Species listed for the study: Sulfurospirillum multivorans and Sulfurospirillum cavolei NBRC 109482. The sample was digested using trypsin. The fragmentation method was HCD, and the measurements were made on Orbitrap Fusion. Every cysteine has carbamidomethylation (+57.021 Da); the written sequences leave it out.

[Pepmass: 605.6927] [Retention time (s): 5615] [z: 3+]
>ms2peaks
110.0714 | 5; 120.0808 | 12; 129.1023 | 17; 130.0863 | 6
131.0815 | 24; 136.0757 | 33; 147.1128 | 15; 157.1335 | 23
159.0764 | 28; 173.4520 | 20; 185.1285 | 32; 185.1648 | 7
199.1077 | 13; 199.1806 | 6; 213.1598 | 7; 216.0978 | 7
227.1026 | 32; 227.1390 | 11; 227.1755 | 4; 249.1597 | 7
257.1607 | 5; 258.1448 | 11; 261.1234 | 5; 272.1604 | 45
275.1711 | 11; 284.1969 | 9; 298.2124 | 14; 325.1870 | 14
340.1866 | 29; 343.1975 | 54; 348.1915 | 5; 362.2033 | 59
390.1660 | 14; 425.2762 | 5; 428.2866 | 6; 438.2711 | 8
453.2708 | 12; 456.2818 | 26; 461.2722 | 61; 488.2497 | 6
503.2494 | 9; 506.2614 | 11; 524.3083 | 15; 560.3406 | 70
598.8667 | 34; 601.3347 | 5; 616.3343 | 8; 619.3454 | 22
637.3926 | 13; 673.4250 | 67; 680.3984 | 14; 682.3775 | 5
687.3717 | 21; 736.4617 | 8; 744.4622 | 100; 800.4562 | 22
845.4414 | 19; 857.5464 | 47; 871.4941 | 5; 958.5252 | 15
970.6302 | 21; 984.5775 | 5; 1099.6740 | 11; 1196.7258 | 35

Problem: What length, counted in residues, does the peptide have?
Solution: A total of 17 residues.

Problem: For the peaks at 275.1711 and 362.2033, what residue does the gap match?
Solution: The gap comes to 87.0322. The residue that fits is serine (S), residue mass 87.0320.

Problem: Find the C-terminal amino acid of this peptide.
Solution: Lysine, symbol K.

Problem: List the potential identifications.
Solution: SAIAIYPELLALVVSQK
Certainty: high, 99%

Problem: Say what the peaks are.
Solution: y1-H2O (129.10); y1-NH3 (130.09); a2 (131.08); immonium Y (136.08); y1 (147.11); internal-AI-CO (157.13); b2 (159.08); internal-AI (185.13); internal-LV-CO (185.16); internal-PE-CO (199.11); internal-LL-CO (199.18); internal-LV (213.16); internal-SQ (216.10); internal-PE (227.10); internal-LL (227.18); y2-H2O (257.16); y2-NH3 (258.14); internal-YP (261.12); b3 (272.16); y2 (275.17); internal-ALV (284.20); internal-IAI (298.21); b4-H2O (325.19); internal-PEL (340.19); b4 (343.20); internal-AIY (348.19); y3 (362.20); internal-YPE (390.17); a5 (428.29); b5-H2O (438.27); internal-PELL (453.27); b5 (456.28); y4 (461.27); internal-IYPE (503.25); internal-PELLA (524.31); y5 (560.34); y11++ (598.87); b6-H2O (601.33); b6 (619.35); internal-PELLAL (637.39); y6 (673.43); y12++ (680.40); y7 (744.46); b8 (845.44); y8 (857.55); b9 (958.53); y9 (970.63); y10 (1099.67); y11 (1196.73)

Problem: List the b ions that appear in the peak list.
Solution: b2, b3, b4, b5, b6, b8 and b9.

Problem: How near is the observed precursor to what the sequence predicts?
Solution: Theoretical m/z 605.6924; mass error +0.5 ppm.

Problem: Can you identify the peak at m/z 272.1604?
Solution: Identity of m/z 272.1604: b3 - the first 3 residues (SAI), charge 1+.